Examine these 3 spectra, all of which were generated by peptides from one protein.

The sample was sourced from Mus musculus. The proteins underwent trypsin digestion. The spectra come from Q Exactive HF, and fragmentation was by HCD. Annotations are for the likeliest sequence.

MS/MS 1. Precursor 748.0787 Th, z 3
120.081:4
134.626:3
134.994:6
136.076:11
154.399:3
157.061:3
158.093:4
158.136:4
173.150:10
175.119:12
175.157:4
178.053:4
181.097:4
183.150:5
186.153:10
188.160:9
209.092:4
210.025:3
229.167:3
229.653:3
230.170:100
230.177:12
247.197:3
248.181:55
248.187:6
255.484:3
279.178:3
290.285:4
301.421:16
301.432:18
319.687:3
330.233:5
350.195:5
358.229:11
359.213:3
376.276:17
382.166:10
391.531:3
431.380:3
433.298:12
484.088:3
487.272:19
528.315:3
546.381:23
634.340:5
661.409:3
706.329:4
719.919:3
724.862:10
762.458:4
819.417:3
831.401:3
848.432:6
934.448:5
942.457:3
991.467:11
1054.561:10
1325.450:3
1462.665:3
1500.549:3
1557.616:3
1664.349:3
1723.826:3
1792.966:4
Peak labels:
- y(1), 376.276
- y(2), 433.298
- y(3), 546.381
- y(4), 661.409
- y(5), 762.458
- y(7), 1054.561
- b(1), 358.229
- b(2), 487.272
- b(5), 831.401
- a(1), 330.233
- immonium Y, 136.076
- intact tag, 230.170
Proposed peptide: [+229.1629]-QETENK[+229.1629]YETDLGK[+229.1629], firm

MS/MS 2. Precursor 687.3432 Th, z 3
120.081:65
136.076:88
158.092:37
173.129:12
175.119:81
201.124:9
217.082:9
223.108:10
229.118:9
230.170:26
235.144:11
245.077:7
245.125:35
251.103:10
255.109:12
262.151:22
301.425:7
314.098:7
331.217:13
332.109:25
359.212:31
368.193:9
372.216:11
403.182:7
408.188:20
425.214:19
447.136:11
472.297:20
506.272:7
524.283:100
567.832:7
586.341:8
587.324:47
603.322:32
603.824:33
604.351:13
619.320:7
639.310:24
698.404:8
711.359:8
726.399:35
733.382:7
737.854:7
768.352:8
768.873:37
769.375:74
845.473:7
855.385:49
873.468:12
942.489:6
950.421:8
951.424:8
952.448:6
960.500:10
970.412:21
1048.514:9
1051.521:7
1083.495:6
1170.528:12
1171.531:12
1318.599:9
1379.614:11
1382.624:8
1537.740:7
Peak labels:
- y(1), 175.119
- y(2), 262.151
- y(3), 425.214
- y(4), 524.283
- y(5), 639.310
- y(6), 768.352
- y(7), 855.385
- y(8), 970.412
- y(9), 1083.495
- y(10), 1170.528
- b(1), 359.212
- b(2), 472.297
- b(3), 587.324
- b(4)^2+, 372.216
- b(8)^2+, 603.322
- b(10)^2+, 711.359
- b(11)^2+, 768.873
- y(1)-NH3, 158.092
- y(2)-NH3, 245.125
- y(3)-NH3, 408.188
- y(4)-H2O, 506.272
- b(4)-NH3, 726.399
- b(5)-NH3, 873.468
- b(6)-NH3, 960.500
- a(1), 331.217
- internal-SL-CO, 173.129
- internal-SL, 201.124
- internal-SE, 217.082
- internal-YS-CO, 223.108
- internal-LD, 229.118
- internal-ED, 245.077
- internal-YS, 251.103
- internal-DSE-H2O, 314.098
- internal-DSE, 332.109
- internal-SLDS, 403.182
- internal-DSED, 447.136
- immonium F, 120.081
- immonium Y, 136.076
- intact tag, 230.170
- b(8)^2+ isotope, 603.824
- y(10) isotope, 1171.531
Proposed peptide: [+229.1629]-ELDRFSLDSEDVYSR, firm

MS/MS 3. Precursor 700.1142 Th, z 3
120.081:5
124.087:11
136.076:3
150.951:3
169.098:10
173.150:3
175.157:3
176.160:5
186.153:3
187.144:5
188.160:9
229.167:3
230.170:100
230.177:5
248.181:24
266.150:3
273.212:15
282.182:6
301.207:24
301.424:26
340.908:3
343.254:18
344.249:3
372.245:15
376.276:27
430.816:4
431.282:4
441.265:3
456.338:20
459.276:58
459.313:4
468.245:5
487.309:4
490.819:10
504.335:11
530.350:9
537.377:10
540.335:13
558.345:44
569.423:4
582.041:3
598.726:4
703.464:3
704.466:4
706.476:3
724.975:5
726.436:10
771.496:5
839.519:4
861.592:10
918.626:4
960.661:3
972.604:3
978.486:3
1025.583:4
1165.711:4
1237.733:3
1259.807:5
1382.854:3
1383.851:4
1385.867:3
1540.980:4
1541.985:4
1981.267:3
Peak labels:
- y(1), 376.276
- y(2), 504.335
- y(3), 861.592
- y(4), 960.661
- y(5)^2+, 537.377
- y(7), 1259.807
- y(10), 1540.980
- b(1), 301.207
- b(2), 372.245
- b(3), 459.276
- b(4), 558.345
- b(6), 726.436
- b(7), 839.519
- b(9), 1025.583
- b(11), 1237.733
- y(2)-NH3, 487.309
- b(3)-H2O, 441.265
- b(4)-H2O, 540.335
- a(1), 273.212
- a(2), 344.249
- a(3), 431.282
- a(4), 530.350
- internal-PA, 169.098
- internal-PAL, 282.182
- internal-PALAD, 468.245
- intact tag, 230.170
- y(10) isotope, 1541.985
Proposed peptide: [+229.1629]-AASVPALADLVK[+229.1629]QK[+229.1629], firm

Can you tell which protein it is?
SH3 and multiple ankyrin repeat domains protein 2 (Shank2, Q80Z38).

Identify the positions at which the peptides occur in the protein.
ELDRFSLDSEDVYSR (581-595), QETENKYETDLGK (901-913), AASVPALADLVKQK (1053-1066).

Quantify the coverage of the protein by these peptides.
42 of the 1476 residues, or 3%.